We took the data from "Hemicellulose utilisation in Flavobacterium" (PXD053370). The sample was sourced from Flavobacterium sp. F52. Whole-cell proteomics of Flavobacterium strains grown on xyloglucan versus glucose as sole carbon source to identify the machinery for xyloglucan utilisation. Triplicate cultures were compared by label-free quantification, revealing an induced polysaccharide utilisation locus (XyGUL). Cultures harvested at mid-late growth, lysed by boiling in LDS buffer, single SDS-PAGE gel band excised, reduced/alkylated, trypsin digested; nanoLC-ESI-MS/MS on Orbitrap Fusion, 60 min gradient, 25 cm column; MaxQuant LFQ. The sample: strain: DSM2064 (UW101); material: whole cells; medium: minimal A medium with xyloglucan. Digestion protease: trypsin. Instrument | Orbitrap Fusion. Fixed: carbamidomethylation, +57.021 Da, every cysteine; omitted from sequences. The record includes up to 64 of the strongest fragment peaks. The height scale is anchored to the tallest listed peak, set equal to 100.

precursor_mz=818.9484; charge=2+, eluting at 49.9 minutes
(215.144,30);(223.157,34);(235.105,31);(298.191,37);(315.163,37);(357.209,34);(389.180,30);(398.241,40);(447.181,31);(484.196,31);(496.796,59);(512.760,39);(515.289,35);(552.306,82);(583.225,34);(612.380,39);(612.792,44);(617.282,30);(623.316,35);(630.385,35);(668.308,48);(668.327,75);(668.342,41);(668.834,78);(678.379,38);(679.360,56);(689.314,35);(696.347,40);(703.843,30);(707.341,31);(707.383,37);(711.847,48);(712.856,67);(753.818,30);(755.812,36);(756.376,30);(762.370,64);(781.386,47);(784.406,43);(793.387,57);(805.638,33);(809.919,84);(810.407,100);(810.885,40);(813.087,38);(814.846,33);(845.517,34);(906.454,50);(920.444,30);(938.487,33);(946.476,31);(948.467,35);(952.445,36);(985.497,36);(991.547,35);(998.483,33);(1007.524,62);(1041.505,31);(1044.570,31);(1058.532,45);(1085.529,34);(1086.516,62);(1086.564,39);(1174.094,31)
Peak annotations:
793.387 y7
906.454 y8 +L
1007.524 y9 +T
630.385 b6
398.241 b4-H2O
612.380 b6-H2O
357.209 b7-H2O(2+)
Ranked matches:
  KLSSTLTLDFGIDAR - possible, 60%
  another sequence or form - possible, 40%